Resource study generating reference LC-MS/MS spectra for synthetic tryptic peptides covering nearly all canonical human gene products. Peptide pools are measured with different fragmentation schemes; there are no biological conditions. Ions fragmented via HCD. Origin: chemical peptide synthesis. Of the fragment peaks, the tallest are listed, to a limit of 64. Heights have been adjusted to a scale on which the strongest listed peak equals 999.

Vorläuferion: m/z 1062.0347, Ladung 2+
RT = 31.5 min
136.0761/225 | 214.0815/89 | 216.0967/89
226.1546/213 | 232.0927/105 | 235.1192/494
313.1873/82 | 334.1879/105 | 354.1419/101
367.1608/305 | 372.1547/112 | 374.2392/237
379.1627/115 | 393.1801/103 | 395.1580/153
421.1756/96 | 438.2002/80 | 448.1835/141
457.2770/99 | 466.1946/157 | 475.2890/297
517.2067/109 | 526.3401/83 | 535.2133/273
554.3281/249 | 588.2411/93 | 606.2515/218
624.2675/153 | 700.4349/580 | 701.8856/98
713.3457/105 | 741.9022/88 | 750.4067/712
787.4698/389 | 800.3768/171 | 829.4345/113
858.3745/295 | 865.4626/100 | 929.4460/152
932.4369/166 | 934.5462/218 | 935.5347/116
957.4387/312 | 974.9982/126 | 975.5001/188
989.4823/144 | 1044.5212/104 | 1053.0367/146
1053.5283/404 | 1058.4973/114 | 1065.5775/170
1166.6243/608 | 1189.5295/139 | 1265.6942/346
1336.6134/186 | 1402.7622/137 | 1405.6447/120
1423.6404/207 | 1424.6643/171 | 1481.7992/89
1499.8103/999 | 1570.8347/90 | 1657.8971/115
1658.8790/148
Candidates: {"SSGYASAPHVTMFSPKTNIK": 0.99}
Modifications: none; Molecular formula: C94H147N25O29S; Theoretical neutral mass: 2122.0517 Da; Precursor error: +1.5 ppm; Observed mass: 2122.055 Da
Fragment annotation: immonium Y 136.08, b3-H2O 214.08, internal-TN 216.10, internal-PK 226.15, b3 232.09, internal-PH 235.12, internal-SPK 313.19, internal-PHV 334.19, a4 367.16, y3 374.24, internal-SGYA 379.16, internal-YASA 393.18, b4 395.16, a5 438.20, b5-H2O 448.18, y4-H2O 457.28, b5 466.19, y4 475.29, b6-H2O 535.21, internal-PKTNI 554.33, b7-H2O 606.25, b7 624.27, y6 700.43, y12++ 701.89, internal-PHVTMF 713.35, y13-NH3++ 741.90, y13++ 750.41, y7 787.47, y15++ 829.43, b9 858.37, a10 929.45, b18++ 932.44, y8 934.55, b10 957.44, y18++ 975.00, y18++ 13C 975.50, parent-H2O++ 1053.04, parent-NH3++ 1053.53, b11 1058.50, y9 1065.58, y10 1166.62, b12 1189.53, y11 1265.69, b13 1336.61, y12 1402.76, b14-H2O 1405.64, b14 1423.64, y13-H2O 1481.80, y13 1499.81, y14 1570.83, y15 1657.90